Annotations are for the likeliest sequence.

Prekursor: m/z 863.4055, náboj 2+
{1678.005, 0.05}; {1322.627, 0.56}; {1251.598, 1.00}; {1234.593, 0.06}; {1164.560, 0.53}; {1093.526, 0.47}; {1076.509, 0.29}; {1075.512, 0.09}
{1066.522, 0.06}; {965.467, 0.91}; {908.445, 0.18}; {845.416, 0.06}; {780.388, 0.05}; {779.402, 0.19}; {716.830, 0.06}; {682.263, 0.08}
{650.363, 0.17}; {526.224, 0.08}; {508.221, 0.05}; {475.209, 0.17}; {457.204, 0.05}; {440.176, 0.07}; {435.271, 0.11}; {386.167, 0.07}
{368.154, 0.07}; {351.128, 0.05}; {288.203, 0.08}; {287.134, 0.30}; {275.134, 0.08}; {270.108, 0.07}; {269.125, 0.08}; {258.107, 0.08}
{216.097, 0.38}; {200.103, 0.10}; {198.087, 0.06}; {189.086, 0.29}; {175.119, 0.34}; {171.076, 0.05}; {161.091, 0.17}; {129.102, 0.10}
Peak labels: 175.119 is y1 +R | 288.203 is y2 +I | 435.271 is y3 +F | 650.363 is y5 +NT | 779.402 is y6 +E | 908.445 is y7 +E | 965.467 is y8 +G | 1093.526 is y9 +Q | 1164.560 is y10 +A | 1251.598 is y11 +S | 1322.627 is y12 +A | 189.086 is b2 +ST | 475.209 is b5 +SQA | 1075.512 is y9-H2O | 1076.509 is y9-NH3 | 171.076 is b2-H2O | 258.107 is b3-H2O | 386.167 is b4-H2O | 457.204 is b5-H2O | 161.091 is a2 | 198.087 is internal SQ-H2O | 200.103 is internal QA | 216.097 is internal SQ | 269.125 is internal SQA-H2O | 287.134 is internal SQA
Peptide call: STSQASAQGEENTFIR, probability 0.99
Modified residues: none
Monoisotopic mass: 1724.7966 Da
Bonds covered: 12 of 15
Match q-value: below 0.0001
From protein: DAGKc domain-containing protein (PHATRDRAFT_44806, B7FVQ2)
Protein positions: 135-150
Measured neutral mass: 1724.796 Da
Order taken from the database: S1-T2, S3-Q4, N12-T13

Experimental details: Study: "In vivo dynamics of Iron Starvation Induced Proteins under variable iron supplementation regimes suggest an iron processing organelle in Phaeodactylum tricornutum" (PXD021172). The biological source of the sample is Phaeodactylum tricornutum. Sample details: material: cells. The protease here was trypsin. The spectra were recorded on Q Exactive Plus.